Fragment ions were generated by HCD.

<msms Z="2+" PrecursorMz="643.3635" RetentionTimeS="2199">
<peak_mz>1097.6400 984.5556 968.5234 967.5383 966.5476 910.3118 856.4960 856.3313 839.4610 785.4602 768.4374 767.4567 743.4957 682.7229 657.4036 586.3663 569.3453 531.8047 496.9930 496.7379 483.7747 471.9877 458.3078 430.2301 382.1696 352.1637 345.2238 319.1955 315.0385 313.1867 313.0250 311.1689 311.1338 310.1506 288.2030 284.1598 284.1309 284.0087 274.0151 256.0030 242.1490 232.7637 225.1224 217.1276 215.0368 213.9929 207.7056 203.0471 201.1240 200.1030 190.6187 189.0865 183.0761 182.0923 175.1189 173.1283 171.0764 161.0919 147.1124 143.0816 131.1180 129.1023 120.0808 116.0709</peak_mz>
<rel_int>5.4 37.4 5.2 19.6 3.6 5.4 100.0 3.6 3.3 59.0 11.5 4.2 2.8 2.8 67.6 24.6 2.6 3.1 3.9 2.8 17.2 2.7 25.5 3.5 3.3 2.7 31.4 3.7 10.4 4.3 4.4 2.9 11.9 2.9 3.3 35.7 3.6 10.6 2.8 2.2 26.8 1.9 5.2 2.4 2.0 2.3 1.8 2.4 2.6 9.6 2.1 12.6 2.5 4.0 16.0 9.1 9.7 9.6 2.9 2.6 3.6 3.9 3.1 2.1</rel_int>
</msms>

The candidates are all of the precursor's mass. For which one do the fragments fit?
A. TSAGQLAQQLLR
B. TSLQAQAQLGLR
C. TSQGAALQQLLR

Answer: B
Matching b and y ions: 5 for A, 12 for B and 5 for C.

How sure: 0.99
Labelled peaks: 161.0919 is a2; 171.0764 is b2-H2O; 173.1283 is internal SL-CO; 175.1189 is y1; 189.0865 is b2; 200.1030 is internal QA; 201.1240 is internal SL; 242.1490 is internal LQ; 284.1598 is b3-H2O; 288.2030 is y2; 313.1867 is internal LQA; 345.2238 is y3; 430.2301 is b4; 458.3078 is y4; 569.3453 is y5-NH3; 586.3663 is y5; 657.4036 is y6; 768.4374 is y7-NH3; 785.4602 is y7; 856.4960 is y8; 967.5383 is y9-NH3; 984.5556 is y9; 1097.6400 is y10